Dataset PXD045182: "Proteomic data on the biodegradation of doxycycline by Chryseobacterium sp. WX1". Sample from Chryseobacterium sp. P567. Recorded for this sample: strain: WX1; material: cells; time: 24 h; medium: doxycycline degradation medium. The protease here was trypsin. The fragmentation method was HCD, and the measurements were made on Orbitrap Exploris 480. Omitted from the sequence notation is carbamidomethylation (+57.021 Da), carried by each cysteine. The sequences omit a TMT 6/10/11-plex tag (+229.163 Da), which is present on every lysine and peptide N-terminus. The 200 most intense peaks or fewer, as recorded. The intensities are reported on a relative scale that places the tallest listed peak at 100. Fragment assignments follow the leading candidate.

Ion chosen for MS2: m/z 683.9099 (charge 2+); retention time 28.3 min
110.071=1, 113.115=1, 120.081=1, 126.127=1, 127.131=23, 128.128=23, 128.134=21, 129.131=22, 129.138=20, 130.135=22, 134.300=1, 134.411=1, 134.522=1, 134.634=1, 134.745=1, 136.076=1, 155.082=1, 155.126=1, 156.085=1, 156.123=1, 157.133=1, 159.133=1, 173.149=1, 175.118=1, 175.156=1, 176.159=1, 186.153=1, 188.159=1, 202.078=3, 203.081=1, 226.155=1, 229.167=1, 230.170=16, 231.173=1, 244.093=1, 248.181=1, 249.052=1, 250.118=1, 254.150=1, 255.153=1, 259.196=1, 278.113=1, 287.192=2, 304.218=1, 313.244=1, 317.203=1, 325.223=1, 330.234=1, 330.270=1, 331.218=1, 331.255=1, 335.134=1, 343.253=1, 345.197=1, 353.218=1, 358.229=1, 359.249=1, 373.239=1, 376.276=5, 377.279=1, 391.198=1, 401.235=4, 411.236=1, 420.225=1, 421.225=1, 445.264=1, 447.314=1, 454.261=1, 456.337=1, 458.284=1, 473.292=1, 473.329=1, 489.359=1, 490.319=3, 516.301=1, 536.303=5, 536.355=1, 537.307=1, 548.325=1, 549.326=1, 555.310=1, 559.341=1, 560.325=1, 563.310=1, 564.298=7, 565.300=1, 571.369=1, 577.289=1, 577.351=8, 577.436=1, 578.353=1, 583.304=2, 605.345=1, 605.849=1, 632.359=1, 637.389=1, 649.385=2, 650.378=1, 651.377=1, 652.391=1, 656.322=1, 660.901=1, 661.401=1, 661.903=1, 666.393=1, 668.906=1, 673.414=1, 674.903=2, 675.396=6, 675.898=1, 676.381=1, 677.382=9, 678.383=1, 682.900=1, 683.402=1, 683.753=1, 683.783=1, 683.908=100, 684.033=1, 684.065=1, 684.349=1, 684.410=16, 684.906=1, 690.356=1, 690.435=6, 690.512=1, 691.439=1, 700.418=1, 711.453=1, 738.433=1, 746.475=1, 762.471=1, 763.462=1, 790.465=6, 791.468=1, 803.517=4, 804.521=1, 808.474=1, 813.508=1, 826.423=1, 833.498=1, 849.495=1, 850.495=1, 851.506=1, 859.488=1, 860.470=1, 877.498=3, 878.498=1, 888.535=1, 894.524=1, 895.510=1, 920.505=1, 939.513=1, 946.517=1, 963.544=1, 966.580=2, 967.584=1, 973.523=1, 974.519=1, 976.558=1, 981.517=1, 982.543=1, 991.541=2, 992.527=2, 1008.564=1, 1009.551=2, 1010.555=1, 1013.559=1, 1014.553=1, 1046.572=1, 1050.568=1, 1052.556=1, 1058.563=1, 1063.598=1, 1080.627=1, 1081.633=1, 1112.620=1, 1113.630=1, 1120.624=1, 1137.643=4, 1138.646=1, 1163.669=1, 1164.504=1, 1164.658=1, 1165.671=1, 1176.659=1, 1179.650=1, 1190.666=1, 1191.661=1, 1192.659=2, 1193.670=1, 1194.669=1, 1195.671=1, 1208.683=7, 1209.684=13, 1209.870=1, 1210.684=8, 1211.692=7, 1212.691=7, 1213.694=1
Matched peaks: 376.276: y1, 490.319: y2, 577.351: y3, 690.435: y4, 803.517: y5, 966.580: y6, 1080.627: y7, 287.192: b1, 401.235: b2, 564.298: b3, 677.382: b4, 790.465: b5, 877.498: b6, 991.541: b7, 359.249: y1-NH3, 473.292: y2-NH3, 559.341: y3-H2O, 560.325: y3-NH3, 673.414: y4-NH3, 1063.598: y7-NH3, 859.488: b6-H2O, 860.470: b6-NH3, 973.523: b7-H2O, 974.519: b7-NH3, 259.196: a1, 373.239: a2, 536.303: a3, 649.385: a4, 762.471: a5, 963.544: a7, 674.903: p-H2O²⁺, 675.396: p-NH3²⁺, 683.908: p²⁺, 250.118: internal-NY-CO, 278.113: internal-NY, 391.198: internal-NYL, 136.076: imm. Y, 230.170: whole tag, 126.127: reporter, 127.131: reporter, 128.128: reporter, 128.134: reporter, 129.131: reporter, 129.138: reporter, 130.135: reporter, 231.173: whole tag iso1, 377.279: y1 iso1, 537.307: a3 iso1, 565.300: b3 iso1, 578.353: y3 iso1, 675.898: p-NH3²⁺ iso1, 678.383: b4 iso1, 691.439: y4 iso1, 791.468: b5 iso1, 804.521: y5 iso1, 878.498: b6 iso1, 967.584: y6 iso1, 1081.633: y7 iso1
Sequence: GNYLLSNK [leaning, 65%]; else GNYILSNK [doubtful, 35%]
Mass alone cannot separate the I and L versions.
Precursor neutral mass: 1365.805 Da